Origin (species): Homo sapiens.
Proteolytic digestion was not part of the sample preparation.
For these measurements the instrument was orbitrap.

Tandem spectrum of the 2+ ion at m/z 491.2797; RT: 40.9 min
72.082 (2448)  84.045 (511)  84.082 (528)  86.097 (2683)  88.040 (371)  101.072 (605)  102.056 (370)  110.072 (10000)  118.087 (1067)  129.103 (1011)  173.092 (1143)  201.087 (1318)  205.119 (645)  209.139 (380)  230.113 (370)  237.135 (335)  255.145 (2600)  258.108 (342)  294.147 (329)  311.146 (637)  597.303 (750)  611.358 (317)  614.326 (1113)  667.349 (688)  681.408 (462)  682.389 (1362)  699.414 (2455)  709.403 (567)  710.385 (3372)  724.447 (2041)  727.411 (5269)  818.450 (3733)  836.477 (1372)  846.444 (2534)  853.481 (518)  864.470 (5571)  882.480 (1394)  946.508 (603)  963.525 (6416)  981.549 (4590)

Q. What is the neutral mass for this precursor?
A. 980.545 Da; that is (m/z − 1.00728) times 2.

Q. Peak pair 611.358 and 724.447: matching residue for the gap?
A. The gap equals 113.089 and corresponds to leucine or isoleucine (L/I), which has a residue mass of 113.084.

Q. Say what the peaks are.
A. 118.09 = y1 +V; 255.15 = y2 +H; 611.36 = y5 +RSI; 724.45 = y6 +I; 853.48 = y7 +E; 258.11 = b2 +QE; 614.33 = b5 +IRS; 727.41 = b6 +I; 864.47 = b7 +H; 237.14 = y2-H2O; 597.30 = b5-NH3; 709.40 = b6-H2O; 710.39 = b6-NH3; 101.07 = a1; 230.11 = a2; 699.41 = a6; 836.48 = a7; 981.55 = p; 72.08 = Imm-V; 84.05 = Imm-E-H2O; 86.10 = Imm-L/I; 102.06 = Imm-E; 110.07 = Imm-H

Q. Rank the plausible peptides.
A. {"QEIRSIHV": "firm, 99%"}

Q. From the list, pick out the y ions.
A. y1, y2, y5, y6 and y7.

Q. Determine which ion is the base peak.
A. The peak at m/z 110.072 is Imm-H: the immonium ion of histidine.

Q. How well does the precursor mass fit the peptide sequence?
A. Calculated m/z 491.2774 implies an error of +4.6 ppm.